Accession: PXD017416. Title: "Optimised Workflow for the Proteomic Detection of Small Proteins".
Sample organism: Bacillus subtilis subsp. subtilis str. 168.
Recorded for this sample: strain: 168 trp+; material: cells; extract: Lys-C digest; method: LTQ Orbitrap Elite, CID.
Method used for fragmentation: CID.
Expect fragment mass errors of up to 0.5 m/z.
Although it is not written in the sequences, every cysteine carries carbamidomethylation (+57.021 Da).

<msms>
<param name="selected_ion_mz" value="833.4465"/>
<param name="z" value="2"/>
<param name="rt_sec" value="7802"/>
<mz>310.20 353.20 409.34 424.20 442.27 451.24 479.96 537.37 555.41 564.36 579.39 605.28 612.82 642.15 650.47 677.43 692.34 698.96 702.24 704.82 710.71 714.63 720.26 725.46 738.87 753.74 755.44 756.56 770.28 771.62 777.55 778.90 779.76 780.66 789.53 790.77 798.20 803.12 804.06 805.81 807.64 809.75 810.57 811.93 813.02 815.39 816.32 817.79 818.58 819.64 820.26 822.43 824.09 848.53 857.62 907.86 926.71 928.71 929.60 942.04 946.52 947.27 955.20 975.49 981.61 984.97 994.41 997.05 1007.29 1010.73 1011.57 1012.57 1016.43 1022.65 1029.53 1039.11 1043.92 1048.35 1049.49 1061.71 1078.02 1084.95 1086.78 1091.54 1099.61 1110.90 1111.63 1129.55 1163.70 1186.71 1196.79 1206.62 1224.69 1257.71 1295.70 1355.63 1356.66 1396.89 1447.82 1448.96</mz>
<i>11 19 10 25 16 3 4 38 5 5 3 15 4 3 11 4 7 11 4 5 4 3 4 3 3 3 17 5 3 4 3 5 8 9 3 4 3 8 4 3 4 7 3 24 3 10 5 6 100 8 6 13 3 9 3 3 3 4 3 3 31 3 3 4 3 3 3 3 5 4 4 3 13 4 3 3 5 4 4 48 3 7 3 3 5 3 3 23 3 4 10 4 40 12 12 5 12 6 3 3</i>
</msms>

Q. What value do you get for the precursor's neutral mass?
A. A neutral mass of 1664.878 Da follows from (m/z − 1.00728) × 2.

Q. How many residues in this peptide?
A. The peptide is 15 residues long.

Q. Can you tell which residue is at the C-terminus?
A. Lysine, i.e. K.

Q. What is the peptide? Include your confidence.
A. (+43.01)-LITAYDQPALGAVYK
Conf.: 90%

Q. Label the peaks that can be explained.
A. 310.20: y2, 353.20: b3-H2O, 409.34: y3, 424.20: b4-H2O, 442.27: b4, 537.37: y5, 605.28: b5, 650.47: y6, 692.34: a6, 698.96: y13^2, 755.44: y14^2, 818.58: y8, 819.64: y8+i, 848.53: b7, 946.52: y9, 1016.43: b9, 1061.71: y10, 1111.63: b10-H2O, 1129.55: b10, 1186.71: b11, 1206.62: y11-H2O, 1224.69: y11, 1257.71: b12, 1295.70: y12, 1356.66: b13

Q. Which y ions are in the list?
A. y2, y3, y5, y6, y8, y9, y10, y11, y12, y13 and y14.

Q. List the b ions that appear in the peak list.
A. b4, b5, b7, b9, b10, b11, b12 and b13.

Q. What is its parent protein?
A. Nicotinate phosphoribosyltransferase (pncB, O32090), residues 320 to 334.